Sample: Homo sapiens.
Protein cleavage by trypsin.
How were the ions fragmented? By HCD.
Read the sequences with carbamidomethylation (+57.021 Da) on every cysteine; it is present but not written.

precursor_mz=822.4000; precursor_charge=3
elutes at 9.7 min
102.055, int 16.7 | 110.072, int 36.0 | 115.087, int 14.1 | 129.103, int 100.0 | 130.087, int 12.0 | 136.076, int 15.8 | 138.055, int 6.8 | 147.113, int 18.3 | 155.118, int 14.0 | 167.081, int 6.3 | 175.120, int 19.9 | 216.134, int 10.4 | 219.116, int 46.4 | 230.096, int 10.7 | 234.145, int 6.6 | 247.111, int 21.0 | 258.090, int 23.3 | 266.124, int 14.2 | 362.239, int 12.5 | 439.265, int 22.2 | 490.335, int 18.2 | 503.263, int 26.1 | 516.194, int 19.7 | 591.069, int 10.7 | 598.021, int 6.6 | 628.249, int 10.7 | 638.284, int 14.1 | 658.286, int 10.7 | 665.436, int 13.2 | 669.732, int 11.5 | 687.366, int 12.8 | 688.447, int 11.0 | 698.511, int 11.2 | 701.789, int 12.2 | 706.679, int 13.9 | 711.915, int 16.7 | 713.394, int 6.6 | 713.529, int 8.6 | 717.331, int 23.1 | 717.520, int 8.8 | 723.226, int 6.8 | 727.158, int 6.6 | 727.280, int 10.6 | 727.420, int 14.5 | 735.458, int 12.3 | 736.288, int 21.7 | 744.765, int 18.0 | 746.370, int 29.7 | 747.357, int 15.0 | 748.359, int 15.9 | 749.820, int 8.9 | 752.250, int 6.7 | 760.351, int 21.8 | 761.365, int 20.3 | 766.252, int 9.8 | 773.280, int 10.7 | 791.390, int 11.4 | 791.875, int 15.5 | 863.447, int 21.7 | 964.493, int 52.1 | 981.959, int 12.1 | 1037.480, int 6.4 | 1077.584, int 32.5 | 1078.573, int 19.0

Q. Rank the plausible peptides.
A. M[Oxidation]VKQPCPSESDIITEEDKSKK
Reliability: confident, 98%

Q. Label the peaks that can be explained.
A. 147.113 (y1), 362.239 (y3), 490.335 (y4), 863.447 (y7), 964.493 (y8), 1077.584 (y9), 981.959 (y17++), 247.111 (b2), 503.263 (b4), 760.351 (b6), 129.103 (y1-H2O), 130.087 (y1-NH3), 1037.480 (y18-NH3++), 439.265 (b4-CH4SO), 219.116 (a2), 516.194 (int. PSESD), 102.055 (immonium E)

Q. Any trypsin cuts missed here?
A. Yes, 3; the enzyme did not cut after K3, K18 and K20.

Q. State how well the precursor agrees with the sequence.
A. Calculated m/z: 822.4015; error: -1.8 ppm.

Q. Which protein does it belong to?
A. PC4 and SFRS1-interacting protein (PSIP1, O75475), residues 199 to 219.

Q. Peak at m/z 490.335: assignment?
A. The identity of the m/z 490.335 peak is y4: the last 4 residues (KSKK), charge 1+.